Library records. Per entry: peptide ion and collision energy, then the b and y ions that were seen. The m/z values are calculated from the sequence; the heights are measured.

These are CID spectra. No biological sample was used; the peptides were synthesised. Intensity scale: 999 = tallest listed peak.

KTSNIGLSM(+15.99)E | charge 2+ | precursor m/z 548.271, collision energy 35
* 230.150 : 30 [b2]
* 295.096 : 200 [y2]
* 317.182 : 20 [b3]
* 382.128 : 859 [y3]
* 431.225 : 70 [b4]
* 474.745 : 70 [b9^2]
* 495.212 : 90 [y4]
* 601.330 : 80 [b6]
* 665.317 : 160 [y6]
* 714.414 : 999 [b7]
* 779.360 : 40 [y7]
* 801.446 : 190 [b8]
* 866.392 : 40 [y8]
* 948.482 : 130 [b9]

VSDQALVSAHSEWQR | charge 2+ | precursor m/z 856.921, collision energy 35
* 303.178 : 10 [y2]
* 430.193 : 30 [b4]
* 489.257 : 120 [y3]
* 501.230 : 60 [b5]
* 548.275 : 10 [b11^2]
* 550.268 : 30 [y9^2]
* 606.810 : 20 [y10^2]
* 614.314 : 180 [b6]
* 618.299 : 100 [y4]
* 642.328 : 40 [y11^2]
* 705.331 : 280 [y5]
* 706.357 : 150 [y12^2]
* 713.383 : 100 [b7]
* 763.871 : 140 [y13^2]
* 769.865 : 20 [b14^2]
* 800.415 : 30 [b8]
* 807.387 : 80 [y14^2]
* 842.390 : 360 [y6]
* 871.452 : 10 [b9]
* 913.427 : 270 [y7]
* 1000.460 : 999 [y8]
* 1008.511 : 150 [b10]
* 1095.543 : 70 [b11]
* 1099.528 : 509 [y9]
* 1212.612 : 250 [y10]
* 1224.585 : 100 [b12]
* 1283.649 : 90 [y11]
* 1410.665 : 40 [b13]
* 1411.708 : 20 [y12]
* 1538.723 : 60 [b14]

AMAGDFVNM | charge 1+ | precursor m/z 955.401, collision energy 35
* 363.170 : 30 [y3]
* 446.170 : 90 [b5]
* 510.238 : 80 [y4]
* 593.239 : 280 [b6]
* 625.265 : 20 [y5]
* 682.286 : 60 [y6]
* 692.307 : 999 [b7]
* 753.324 : 290 [y7]
* 806.350 : 460 [b8]

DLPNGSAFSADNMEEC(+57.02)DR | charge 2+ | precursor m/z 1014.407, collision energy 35
* 440.214 : 20 [b4]
* 450.177 : 30 [y3]
* 579.219 : 50 [y4]
* 655.305 : 10 [b7]
* 708.262 : 60 [y5]
* 794.804 : 10 [y14^2]
* 802.373 : 40 [b8]
* 839.302 : 30 [y6]
* 889.405 : 30 [b9]
* 900.352 : 999 [y16^2]
* 953.345 : 60 [y7]
* 956.894 : 30 [y17^2]
* 960.442 : 40 [b10]
* 1068.372 : 90 [y8]
* 1075.469 : 10 [b11]
* 1139.409 : 70 [y9]
* 1226.441 : 140 [y10]
* 1320.552 : 20 [b13]
* 1373.510 : 110 [y11]
* 1444.547 : 40 [y12]
* 1449.595 : 20 [b14]
* 1531.579 : 10 [y13]
* 1578.638 : 30 [b15]
* 1588.600 : 20 [y14]
* 1853.695 : 20 [b17]

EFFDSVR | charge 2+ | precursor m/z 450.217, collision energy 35
* 175.119 : 415 [y1]
* 274.187 : 377 [y2]
* 277.118 : 75 [b2]
* 312.161 : 735 [y5^2]
* 361.219 : 923 [y3]
* 424.187 : 38 [b3]
* 476.246 : 999 [y4]
* 623.315 : 434 [y5]

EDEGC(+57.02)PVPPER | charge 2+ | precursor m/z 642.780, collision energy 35
* 401.214 : 30 [y3]
* 498.267 : 999 [y4]
* 520.745 : 10 [y9^2]
* 591.172 : 110 [b5]
* 597.336 : 10 [y5]
* 694.388 : 320 [y6]
* 787.293 : 440 [b7]
* 854.419 : 10 [y7]
* 884.345 : 10 [b8]
* 911.440 : 30 [y8]
* 1110.441 : 10 [b10]

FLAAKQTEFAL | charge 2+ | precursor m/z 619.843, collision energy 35
* 203.139 : 60 [y2]
* 261.160 : 130 [b2]
* 330.197 : 20 [b6^2]
* 332.197 : 80 [b3]
* 350.207 : 90 [y3]
* 403.234 : 80 [b4]
* 418.729 : 20 [y7^2]
* 445.243 : 40 [b8^2]
* 454.248 : 20 [y8^2]
* 479.250 : 70 [y4]
* 489.766 : 110 [y9^2]
* 518.777 : 350 [b9^2]
* 531.329 : 140 [b5]
* 546.308 : 110 [y10^2]
* 554.295 : 999 [b10^2]
* 580.298 : 170 [y5]
* 659.388 : 60 [b6]
* 708.356 : 50 [y6]
* 760.435 : 80 [b7]
* 836.451 : 120 [y7]
* 889.478 : 240 [b8]
* 907.488 : 80 [y8]
* 978.525 : 300 [y9]
* 1036.546 : 210 [b9]
* 1091.609 : 10 [y10]
* 1107.583 : 60 [b10]

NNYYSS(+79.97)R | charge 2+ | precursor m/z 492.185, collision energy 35
* 175.119 : 120 [y1]
* 229.093 : 450 [b2]
* 296.610 : 20 [y4^2]
* 342.117 : 100 [y2]
* 378.142 : 100 [y5^2]
* 392.156 : 699 [b3]
* 429.149 : 340 [y3]
* 435.163 : 999 [y6^2]
* 555.220 : 190 [b4]
* 592.213 : 699 [y4]
* 642.252 : 120 [b5]
* 755.276 : 589 [y5]
* 809.250 : 90 [b6]
* 869.319 : 10 [y6]

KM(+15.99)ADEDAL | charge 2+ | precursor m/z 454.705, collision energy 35
* 132.102 : 90 [y1]
* 203.139 : 60 [y2]
* 276.138 : 20 [b2]
* 318.166 : 20 [y3]
* 347.175 : 30 [b3]
* 353.639 : 10 [b6^2]
* 389.158 : 360 [b7^2]
* 447.209 : 30 [y4]
* 462.202 : 20 [b4]
* 562.235 : 20 [y5]
* 591.244 : 50 [b5]
* 633.273 : 10 [y6]
* 706.271 : 130 [b6]
* 777.308 : 999 [b7]